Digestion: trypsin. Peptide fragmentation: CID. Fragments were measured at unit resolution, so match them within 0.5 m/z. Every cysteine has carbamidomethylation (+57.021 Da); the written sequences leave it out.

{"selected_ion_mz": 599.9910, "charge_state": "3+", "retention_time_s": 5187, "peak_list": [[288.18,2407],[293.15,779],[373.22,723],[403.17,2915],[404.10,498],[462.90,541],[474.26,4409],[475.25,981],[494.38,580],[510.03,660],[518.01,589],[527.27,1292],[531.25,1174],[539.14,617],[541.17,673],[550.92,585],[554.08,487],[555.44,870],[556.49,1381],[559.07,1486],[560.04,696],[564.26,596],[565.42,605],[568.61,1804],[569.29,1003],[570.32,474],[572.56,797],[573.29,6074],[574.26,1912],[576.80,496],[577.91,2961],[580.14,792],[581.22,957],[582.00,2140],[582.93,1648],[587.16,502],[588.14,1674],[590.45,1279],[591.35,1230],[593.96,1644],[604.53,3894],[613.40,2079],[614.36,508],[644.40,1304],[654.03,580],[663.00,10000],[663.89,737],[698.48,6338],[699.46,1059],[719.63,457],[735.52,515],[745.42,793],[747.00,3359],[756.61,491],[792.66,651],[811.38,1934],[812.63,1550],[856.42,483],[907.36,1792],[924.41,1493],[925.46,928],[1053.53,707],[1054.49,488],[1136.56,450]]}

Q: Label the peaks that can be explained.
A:
  288.18 y2 +LR
  403.17 y3 +D
  474.26 y4 +A
  573.29 y5 +V
  644.40 y6 +A
  745.42 y7 +T
  373.22 y7²⁺
  494.38 y9²⁺ +IE
  559.07 y10²⁺ +E
  581.22 b6
  811.38 b8 +TE
  924.41 b9 +I
  462.90 b9²⁺
  1053.53 b10 +E
  527.27 b10²⁺
  577.91 b11²⁺ +T
  613.40 b12²⁺ +A
  663.00 b13²⁺ +V
  698.48 b14²⁺ +A
  856.42 y8-H2O
  1136.56 b11-H2O
  604.53 b12-H2O²⁺
  747.00 b15-H2O²⁺
  593.96 precursor-H2O³⁺
  404.10 y3 13C
  475.25 y4 13C
  574.26 y5 13C
  925.46 b9 13C
  1054.49 b10 13C

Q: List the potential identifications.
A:
1. IPAEVATEIETAVADLR	very strong, 99%

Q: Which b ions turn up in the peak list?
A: b6, b8, b9, b10, b11, b12, b13 and b14.

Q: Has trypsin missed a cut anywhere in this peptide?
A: The peptide contains none.

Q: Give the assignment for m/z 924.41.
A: What appears at m/z 924.41 is b9, namely the first 9 residues (IPAEVATEI), charge 1+.